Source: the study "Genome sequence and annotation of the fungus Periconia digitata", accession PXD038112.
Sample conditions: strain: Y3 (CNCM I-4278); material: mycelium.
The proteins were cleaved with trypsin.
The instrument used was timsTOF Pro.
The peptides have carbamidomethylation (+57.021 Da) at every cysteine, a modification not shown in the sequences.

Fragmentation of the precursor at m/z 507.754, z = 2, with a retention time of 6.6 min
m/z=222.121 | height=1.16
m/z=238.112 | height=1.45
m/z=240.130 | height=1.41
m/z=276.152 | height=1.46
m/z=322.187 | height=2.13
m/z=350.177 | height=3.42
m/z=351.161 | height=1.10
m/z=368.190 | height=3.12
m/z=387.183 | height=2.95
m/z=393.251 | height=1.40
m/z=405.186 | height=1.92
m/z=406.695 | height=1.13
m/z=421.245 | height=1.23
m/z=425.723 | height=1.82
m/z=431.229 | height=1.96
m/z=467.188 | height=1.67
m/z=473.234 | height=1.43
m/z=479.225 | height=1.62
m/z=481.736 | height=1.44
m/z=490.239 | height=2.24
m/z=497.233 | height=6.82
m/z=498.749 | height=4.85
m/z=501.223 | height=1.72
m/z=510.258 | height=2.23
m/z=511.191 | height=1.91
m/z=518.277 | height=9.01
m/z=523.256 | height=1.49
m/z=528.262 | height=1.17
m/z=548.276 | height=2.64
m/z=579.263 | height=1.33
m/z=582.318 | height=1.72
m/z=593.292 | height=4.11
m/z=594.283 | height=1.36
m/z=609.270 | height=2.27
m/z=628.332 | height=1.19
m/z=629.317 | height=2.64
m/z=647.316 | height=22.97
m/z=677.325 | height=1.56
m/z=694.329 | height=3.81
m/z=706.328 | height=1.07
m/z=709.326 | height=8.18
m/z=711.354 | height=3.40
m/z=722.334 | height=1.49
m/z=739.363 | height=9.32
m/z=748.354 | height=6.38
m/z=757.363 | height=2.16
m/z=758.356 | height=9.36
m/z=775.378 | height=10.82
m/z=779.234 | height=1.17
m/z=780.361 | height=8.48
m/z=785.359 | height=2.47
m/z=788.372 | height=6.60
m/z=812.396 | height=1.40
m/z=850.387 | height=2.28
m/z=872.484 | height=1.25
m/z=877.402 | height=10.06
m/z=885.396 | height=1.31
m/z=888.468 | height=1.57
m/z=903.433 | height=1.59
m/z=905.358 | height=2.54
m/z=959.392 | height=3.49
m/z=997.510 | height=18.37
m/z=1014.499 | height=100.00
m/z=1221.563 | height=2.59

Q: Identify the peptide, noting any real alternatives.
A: (-17.03)-QKQELEEK
ID confidence: very high

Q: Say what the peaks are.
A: 222.121 -> b2-H2O | 240.130 -> b2 | 276.152 -> y2 | 350.177 -> b3-H2O | 351.161 -> b3-NH3 | 368.190 -> b3 | 387.183 -> y3-H2O | 479.225 -> b4-H2O | 497.233 -> b4 | 498.749 -> precursor-H2O++ | 518.277 -> y4 | 593.292 -> b5-NH3 | 629.317 -> y5-H2O | 647.316 -> y5 | 722.334 -> b6-NH3 | 739.363 -> b6 | 757.363 -> y6-H2O | 758.356 -> y6-NH3 | 775.378 -> y6 | 850.387 -> b7-H2O | 1014.499 -> precursor